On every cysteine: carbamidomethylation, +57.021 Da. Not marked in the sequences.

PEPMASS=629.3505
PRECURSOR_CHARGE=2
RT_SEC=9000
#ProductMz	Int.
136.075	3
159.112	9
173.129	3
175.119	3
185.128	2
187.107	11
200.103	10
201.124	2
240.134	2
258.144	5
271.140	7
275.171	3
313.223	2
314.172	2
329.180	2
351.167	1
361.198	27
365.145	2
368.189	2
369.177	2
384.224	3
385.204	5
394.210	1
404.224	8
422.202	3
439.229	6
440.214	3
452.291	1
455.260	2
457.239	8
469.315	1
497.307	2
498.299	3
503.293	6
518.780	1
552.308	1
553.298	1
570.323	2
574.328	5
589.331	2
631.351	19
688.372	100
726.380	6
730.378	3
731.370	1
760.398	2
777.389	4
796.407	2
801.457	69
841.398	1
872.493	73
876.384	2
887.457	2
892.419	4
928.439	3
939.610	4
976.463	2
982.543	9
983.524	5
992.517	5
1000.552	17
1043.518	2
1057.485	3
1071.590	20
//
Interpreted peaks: 175.119 is y1, 404.224 is y4, 503.293 is y5, 574.328 is y6, 631.351 is y7, 688.372 is y8, 801.457 is y9, 872.493 is y10, 1000.552 is y11, 1071.590 is y12, 187.107 is b2, 258.144 is b3, 457.239 is b5, 570.323 is b6, 983.524 is y11-NH3, 240.134 is b3-H2O, 368.189 is b4-H2O, 369.177 is b4-NH3, 439.229 is b5-H2O, 440.214 is b5-NH3, 552.308 is b6-H2O, 553.298 is b6-NH3, 159.112 is a2, 185.128 is int. AL, 200.103 is int. AQ, 271.140 is int. AQA, 329.180 is int. VGAT, 384.224 is int. AQAL
Proposed peptides:
#1 SVAQALGGAVGATR, 99%
Calculated monoisotopic mass: 1256.6837 Da
Matched intensity: 77%
Bond coverage: 10 of 13
Residues the ladder does not order: S1-V2, G11-T13

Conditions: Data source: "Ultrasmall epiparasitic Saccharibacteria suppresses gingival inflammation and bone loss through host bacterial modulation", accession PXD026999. This one is from Schaalia odontolytica. Recorded for this sample: material: cell wall; medium: brain heart infusion (BHI) broth; time: 24 h growth; extract: mutanolysin-released cell wall proteins. Proteins were proteolysed with trypsin. Note that the instrument was Orbitrap Fusion.